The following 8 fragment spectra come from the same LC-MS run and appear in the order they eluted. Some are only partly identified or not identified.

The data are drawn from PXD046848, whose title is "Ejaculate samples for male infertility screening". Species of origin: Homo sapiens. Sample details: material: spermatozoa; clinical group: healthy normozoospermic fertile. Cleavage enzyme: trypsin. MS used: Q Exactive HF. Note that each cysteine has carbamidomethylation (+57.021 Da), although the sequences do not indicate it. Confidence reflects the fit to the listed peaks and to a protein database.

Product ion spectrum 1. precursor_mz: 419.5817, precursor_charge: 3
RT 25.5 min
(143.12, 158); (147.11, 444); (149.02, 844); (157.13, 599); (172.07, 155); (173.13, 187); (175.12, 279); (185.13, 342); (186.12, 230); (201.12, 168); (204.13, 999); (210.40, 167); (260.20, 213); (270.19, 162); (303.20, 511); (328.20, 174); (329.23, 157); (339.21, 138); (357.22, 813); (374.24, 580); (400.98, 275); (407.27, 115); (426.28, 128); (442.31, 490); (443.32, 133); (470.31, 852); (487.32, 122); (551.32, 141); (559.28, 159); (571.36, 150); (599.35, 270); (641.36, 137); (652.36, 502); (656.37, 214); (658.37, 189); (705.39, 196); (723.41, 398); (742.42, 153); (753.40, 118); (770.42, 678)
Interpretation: RLSIEGNIAVGK - 0.99
Labelled peaks:
(143.12, 158) none; (147.11, 444) y1+; (149.02, 844) none; (157.13, 599) internal-IA-CO; (172.07, 155) internal-GN; (173.13, 187) internal-LS-CO; (175.12, 279) none; (185.13, 342) internal-IA; (186.12, 230) y2-H2O+; (201.12, 168) internal-LS; (204.13, 999) y2+; (210.40, 167) none; (260.20, 213) none; (270.19, 162) b2+; (303.20, 511) y3+; (328.20, 174) none; (329.23, 157) a3+; (339.21, 138) none; (357.22, 813) b3+; (374.24, 580) y4+; (400.98, 275) none; (407.27, 115) none; (426.28, 128) none; (442.31, 490) a4+; (443.32, 133) none; (470.31, 852) b4+; (487.32, 122) y5+; (551.32, 141) none; (559.28, 159) none; (571.36, 150) a5+; (599.35, 270) b5+; (641.36, 137) y7-NH3+; (652.36, 502) none; (656.37, 214) b6+; (658.37, 189) none; (705.39, 196) none; (723.41, 398) none; (742.42, 153) a7+; (753.40, 118) b7-NH3+; (770.42, 678) b7+

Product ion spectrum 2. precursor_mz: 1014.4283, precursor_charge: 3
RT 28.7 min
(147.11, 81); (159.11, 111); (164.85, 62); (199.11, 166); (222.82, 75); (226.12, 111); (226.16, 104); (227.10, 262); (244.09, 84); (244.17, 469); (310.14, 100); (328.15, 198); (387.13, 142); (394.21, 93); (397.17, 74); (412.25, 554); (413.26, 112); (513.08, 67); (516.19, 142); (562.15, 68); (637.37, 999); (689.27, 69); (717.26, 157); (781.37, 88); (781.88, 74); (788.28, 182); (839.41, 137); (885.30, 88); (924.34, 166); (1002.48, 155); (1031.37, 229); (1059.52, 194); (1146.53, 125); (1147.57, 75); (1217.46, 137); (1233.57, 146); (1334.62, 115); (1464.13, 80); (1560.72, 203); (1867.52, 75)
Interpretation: SVPCDSNEANEM[Oxidation]MPETSSGYSDPQPAPK - 0.45; SVPCDSNEANEMM[Oxidation]PETSSGYSDPQPAPK - 0.45
The site of the modification is ambiguous.
Labelled peaks under the best match:
(147.11, 81) y1+; (159.11, 111) a2+; (164.85, 62) none; (199.11, 166) internal-PE-CO; (222.82, 75) none; (226.12, 111) internal-PQ; (226.16, 104) y2-H2O+; (227.10, 262) internal-PE; (244.09, 84) internal-NE; (244.17, 469) y2+; (310.14, 100) internal-PET-H2O; (328.15, 198) internal-PET; (387.13, 142) none; (394.21, 93) internal-PQPA; (397.17, 74) none; (412.25, 554) y4+; (413.26, 112) none; (513.08, 67) none; (516.19, 142) none; (562.15, 68) none; (637.37, 999) y6+; (689.27, 69) none; (717.26, 157) none; (781.37, 88) none; (781.88, 74) none; (788.28, 182) none; (839.41, 137) y8+; (885.30, 88) none; (924.34, 166) none; (1002.48, 155) y9+; (1031.37, 229) none; (1059.52, 194) y10+; (1146.53, 125) y11+; (1147.57, 75) none; (1217.46, 137) none; (1233.57, 146) y12+; (1334.62, 115) y13+; (1464.13, 80) none; (1560.72, 203) y15+; (1867.52, 75) none

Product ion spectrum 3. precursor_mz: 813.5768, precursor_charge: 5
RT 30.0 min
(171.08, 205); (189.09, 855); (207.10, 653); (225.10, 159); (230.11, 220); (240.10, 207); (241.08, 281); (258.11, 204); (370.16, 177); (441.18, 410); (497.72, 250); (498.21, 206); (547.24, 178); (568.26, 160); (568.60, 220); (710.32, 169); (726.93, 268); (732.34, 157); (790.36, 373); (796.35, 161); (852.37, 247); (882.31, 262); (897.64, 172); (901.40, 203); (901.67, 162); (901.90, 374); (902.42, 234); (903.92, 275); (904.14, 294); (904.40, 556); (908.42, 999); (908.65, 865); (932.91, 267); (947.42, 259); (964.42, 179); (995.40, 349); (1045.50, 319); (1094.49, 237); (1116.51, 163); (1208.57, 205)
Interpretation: QESSESHNIVITEHEVAQDDHLTQQYNEDRNPIST - 0.60; something unlisted - 0.40
Labelled peaks:
(171.08, 205) none; (189.09, 855) y2-H2O+; (207.10, 653) y2+; (225.10, 159) internal-SH; (230.11, 220) a2+; (240.10, 207) b2-H2O+; (241.08, 281) b2-NH3+; (258.11, 204) b2+; (370.16, 177) none; (441.18, 410) b8-H2O++; (497.72, 250) b9-H2O++; (498.21, 206) b9-NH3++; (547.24, 178) b10-H2O++; (568.26, 160) none; (568.60, 220) none; (710.32, 169) none; (726.93, 268) none; (732.34, 157) none; (790.36, 373) none; (796.35, 161) none; (852.37, 247) b15-NH3++; (882.31, 262) b8-NH3+; (897.64, 172) none; (901.40, 203) b16-H2O++; (901.67, 162) none; (901.90, 374) b16-NH3++; (902.42, 234) none; (903.92, 275) none; (904.14, 294) none; (904.40, 556) none; (908.42, 999) none; (908.65, 865) none; (932.91, 267) none; (947.42, 259) y24+++; (964.42, 179) none; (995.40, 349) b9-NH3+; (1045.50, 319) y9+; (1094.49, 237) b10-NH3+; (1116.51, 163) b20-NH3++; (1208.57, 205) y10+

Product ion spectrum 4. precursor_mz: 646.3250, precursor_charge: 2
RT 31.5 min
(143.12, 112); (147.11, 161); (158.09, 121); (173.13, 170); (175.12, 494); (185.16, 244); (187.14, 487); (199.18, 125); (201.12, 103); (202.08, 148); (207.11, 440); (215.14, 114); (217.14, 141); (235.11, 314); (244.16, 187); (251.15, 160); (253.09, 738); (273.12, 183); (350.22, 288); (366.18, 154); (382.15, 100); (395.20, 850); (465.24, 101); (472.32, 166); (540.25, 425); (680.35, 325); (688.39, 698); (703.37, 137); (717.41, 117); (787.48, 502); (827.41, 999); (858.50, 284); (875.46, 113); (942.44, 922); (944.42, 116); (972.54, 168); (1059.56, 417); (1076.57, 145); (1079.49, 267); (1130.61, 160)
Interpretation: VLHDFGLDGYR - 0.99
Labelled peaks:
(143.12, 112) none; (147.11, 161) none; (158.09, 121) y1-NH3+; (173.13, 170) none; (175.12, 494) y1+; (185.16, 244) a2+; (187.14, 487) none; (199.18, 125) none; (201.12, 103) none; (202.08, 148) none; (207.11, 440) none; (215.14, 114) none; (217.14, 141) none; (235.11, 314) none; (244.16, 187) none; (251.15, 160) internal-LH; (253.09, 738) internal-HD; (273.12, 183) none; (350.22, 288) b3+; (366.18, 154) internal-LHD; (382.15, 100) none; (395.20, 850) y3+; (465.24, 101) b4+; (472.32, 166) none; (540.25, 425) y9++; (680.35, 325) y6+; (688.39, 698) none; (703.37, 137) none; (717.41, 117) none; (787.48, 502) none; (827.41, 999) y7+; (858.50, 284) none; (875.46, 113) none; (942.44, 922) y8+; (944.42, 116) none; (972.54, 168) none; (1059.56, 417) none; (1076.57, 145) none; (1079.49, 267) y9+; (1130.61, 160) none

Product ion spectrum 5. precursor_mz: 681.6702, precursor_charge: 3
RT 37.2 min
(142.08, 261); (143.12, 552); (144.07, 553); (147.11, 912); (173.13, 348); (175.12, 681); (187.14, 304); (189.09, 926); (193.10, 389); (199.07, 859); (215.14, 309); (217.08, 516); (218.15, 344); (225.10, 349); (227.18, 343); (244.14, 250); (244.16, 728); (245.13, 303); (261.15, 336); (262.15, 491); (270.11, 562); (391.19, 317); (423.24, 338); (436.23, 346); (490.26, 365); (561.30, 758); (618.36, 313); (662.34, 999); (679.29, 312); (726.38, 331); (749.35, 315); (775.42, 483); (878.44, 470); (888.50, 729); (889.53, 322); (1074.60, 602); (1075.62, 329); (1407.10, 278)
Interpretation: DTANEAETHSVLLTAVESR - 0.99
Labelled peaks:
(142.08, 261) none; (143.12, 552) none; (144.07, 553) none; (147.11, 912) none; (173.13, 348) none; (175.12, 681) y1+; (187.14, 304) internal-LT-CO; (189.09, 926) a2+; (193.10, 389) none; (199.07, 859) b2-H2O+; (215.14, 309) internal-LT; (217.08, 516) b2+; (218.15, 344) none; (225.10, 349) internal-HS; (227.18, 343) none; (244.14, 250) y2-H2O+; (244.16, 728) none; (245.13, 303) y2-NH3+; (261.15, 336) none; (262.15, 491) y2+; (270.11, 562) b3-H2O+; (391.19, 317) y3+; (423.24, 338) none; (436.23, 346) none; (490.26, 365) y4+; (561.30, 758) y5+; (618.36, 313) none; (662.34, 999) y6+; (679.29, 312) none; (726.38, 331) none; (749.35, 315) none; (775.42, 483) y7+; (878.44, 470) y16++; (888.50, 729) y8+; (889.53, 322) none; (1074.60, 602) y10+; (1075.62, 329) none; (1407.10, 278) none

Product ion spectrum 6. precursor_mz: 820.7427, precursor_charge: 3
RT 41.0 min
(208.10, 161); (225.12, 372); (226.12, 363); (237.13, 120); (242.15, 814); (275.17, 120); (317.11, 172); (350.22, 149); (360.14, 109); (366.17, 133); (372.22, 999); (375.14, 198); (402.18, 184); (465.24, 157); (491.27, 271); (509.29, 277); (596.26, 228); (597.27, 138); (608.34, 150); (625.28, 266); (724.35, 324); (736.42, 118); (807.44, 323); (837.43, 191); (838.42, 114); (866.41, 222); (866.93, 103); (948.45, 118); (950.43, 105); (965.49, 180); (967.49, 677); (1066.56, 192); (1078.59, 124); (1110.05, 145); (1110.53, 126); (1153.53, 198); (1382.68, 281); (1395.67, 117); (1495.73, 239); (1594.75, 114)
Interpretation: LQCVDLHVISNDVCAQVHPQK - 0.99
Labelled peaks:
(208.10, 161) none; (225.12, 372) b2-NH3+; (226.12, 363) internal-PQ; (237.13, 120) internal-HV; (242.15, 814) b2+; (275.17, 120) y2+; (317.11, 172) internal-SND; (350.22, 149) none; (360.14, 109) none; (366.17, 133) none; (372.22, 999) y3+; (375.14, 198) none; (402.18, 184) b3+; (465.24, 157) none; (491.27, 271) y4-H2O+; (509.29, 277) y4+; (596.26, 228) none; (597.27, 138) none; (608.34, 150) y5+; (625.28, 266) none; (724.35, 324) none; (736.42, 118) y6+; (807.44, 323) y7+; (837.43, 191) none; (838.42, 114) none; (866.41, 222) b7+; (866.93, 103) none; (948.45, 118) b8-NH3+; (950.43, 105) none; (965.49, 180) b8+; (967.49, 677) y8+; (1066.56, 192) y9+; (1078.59, 124) none; (1110.05, 145) y19++; (1110.53, 126) none; (1153.53, 198) none; (1382.68, 281) none; (1395.67, 117) none; (1495.73, 239) y13+; (1594.75, 114) none

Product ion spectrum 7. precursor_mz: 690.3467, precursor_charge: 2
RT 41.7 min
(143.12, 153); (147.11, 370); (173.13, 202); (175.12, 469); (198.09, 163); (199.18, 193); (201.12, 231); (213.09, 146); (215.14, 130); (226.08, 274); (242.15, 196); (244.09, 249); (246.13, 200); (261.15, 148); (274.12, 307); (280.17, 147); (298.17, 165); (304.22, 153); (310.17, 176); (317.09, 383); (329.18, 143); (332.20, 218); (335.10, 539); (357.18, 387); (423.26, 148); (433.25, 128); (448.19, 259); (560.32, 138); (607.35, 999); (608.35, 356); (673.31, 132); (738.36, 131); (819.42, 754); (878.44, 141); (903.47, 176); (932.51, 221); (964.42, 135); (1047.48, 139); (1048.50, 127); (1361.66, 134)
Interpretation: SSCLIPDPSLYK - 0.99
Labelled peaks:
(143.12, 153) none; (147.11, 370) y1+; (173.13, 202) none; (175.12, 469) none; (198.09, 163) none; (199.18, 193) none; (201.12, 231) none; (213.09, 146) none; (215.14, 130) none; (226.08, 274) none; (242.15, 196) none; (244.09, 249) none; (246.13, 200) none; (261.15, 148) none; (274.12, 307) none; (280.17, 147) internal-PSL-H2O; (298.17, 165) internal-PSL; (304.22, 153) none; (310.17, 176) y2+; (317.09, 383) b3-H2O+; (329.18, 143) none; (332.20, 218) none; (335.10, 539) b3+; (357.18, 387) none; (423.26, 148) y3+; (433.25, 128) none; (448.19, 259) b4+; (560.32, 138) none; (607.35, 999) y5+; (608.35, 356) none; (673.31, 132) none; (738.36, 131) none; (819.42, 754) y7+; (878.44, 141) none; (903.47, 176) none; (932.51, 221) y8+; (964.42, 135) none; (1047.48, 139) none; (1048.50, 127) none; (1361.66, 134) none

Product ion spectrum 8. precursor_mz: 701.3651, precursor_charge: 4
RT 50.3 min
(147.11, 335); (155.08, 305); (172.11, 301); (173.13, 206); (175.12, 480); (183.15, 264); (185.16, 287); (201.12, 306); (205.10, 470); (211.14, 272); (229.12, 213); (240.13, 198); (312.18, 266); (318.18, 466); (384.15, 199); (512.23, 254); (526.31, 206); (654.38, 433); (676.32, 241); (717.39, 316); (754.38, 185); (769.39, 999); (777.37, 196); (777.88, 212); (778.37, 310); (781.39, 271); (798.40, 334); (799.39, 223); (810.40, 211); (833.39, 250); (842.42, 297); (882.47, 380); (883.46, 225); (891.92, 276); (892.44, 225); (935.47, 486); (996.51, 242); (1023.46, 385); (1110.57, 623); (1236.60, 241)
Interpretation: QASLEKPGNDLESPLINNIDQTLHR - 0.90
Labelled peaks:
(147.11, 335) none; (155.08, 305) internal-PG; (172.11, 301) a2+; (173.13, 206) internal-SL-CO; (175.12, 480) y1+; (183.15, 264) internal-PL-CO; (185.16, 287) none; (201.12, 306) internal-SL; (205.10, 470) none; (211.14, 272) internal-PL; (229.12, 213) internal-DL; (240.13, 198) none; (312.18, 266) y2+; (318.18, 466) none; (384.15, 199) internal-PGND; (512.23, 254) b5-NH3+; (526.31, 206) y4+; (654.38, 433) y5+; (676.32, 241) b13-H2O++; (717.39, 316) y12++; (754.38, 185) none; (769.39, 999) y6+; (777.37, 196) none; (777.88, 212) none; (778.37, 310) none; (781.39, 271) b15-H2O++; (798.40, 334) none; (799.39, 223) none; (810.40, 211) none; (833.39, 250) none; (842.42, 297) none; (882.47, 380) y7+; (883.46, 225) none; (891.92, 276) none; (892.44, 225) none; (935.47, 486) none; (996.51, 242) y8+; (1023.46, 385) b10-NH3+; (1110.57, 623) y9+; (1236.60, 241) none